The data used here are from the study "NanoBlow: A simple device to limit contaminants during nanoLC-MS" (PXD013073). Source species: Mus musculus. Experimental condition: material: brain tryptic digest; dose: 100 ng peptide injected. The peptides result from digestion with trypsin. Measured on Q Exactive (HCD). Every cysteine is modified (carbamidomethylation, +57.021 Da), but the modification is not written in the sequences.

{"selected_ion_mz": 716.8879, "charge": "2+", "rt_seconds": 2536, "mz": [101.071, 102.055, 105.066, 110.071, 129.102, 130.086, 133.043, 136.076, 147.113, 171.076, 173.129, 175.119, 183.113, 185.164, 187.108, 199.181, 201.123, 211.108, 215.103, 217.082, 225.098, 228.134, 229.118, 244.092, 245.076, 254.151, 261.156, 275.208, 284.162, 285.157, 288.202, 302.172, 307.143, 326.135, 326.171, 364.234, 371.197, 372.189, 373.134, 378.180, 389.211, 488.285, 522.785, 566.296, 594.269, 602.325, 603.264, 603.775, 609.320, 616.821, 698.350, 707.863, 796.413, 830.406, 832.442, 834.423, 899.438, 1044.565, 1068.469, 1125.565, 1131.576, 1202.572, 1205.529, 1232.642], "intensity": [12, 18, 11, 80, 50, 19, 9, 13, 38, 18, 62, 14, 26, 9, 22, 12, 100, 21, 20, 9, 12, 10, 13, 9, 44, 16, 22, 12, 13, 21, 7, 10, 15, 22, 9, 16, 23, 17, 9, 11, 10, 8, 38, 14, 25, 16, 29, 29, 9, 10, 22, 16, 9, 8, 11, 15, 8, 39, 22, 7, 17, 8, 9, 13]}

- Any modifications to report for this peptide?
  The answer is no.

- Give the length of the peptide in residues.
  It has 13 residues.

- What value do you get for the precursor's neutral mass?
  With 1.00728 as the proton mass, (m/z − 1.00728) × 2 = 1431.761 Da.

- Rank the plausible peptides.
  SLTSPLDDTEVKK
Posterior probability: 99%

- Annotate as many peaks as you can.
  imm(E) at 102.06; y1-H2O at 129.10; y1-NH3 at 130.09; y1 at 147.11; a2 at 173.13; b2-H2O at 183.11; b2 at 201.12; y2 at 275.21; b3-H2O at 284.16; b3 at 302.17; internal PLD at 326.17; b4-H2O at 371.20; b4 at 389.21; y9++ at 522.79; y10++ at 566.30; y11++ at 616.82; y7 at 834.42; y9 at 1044.57; y10 at 1131.58; y11 at 1232.64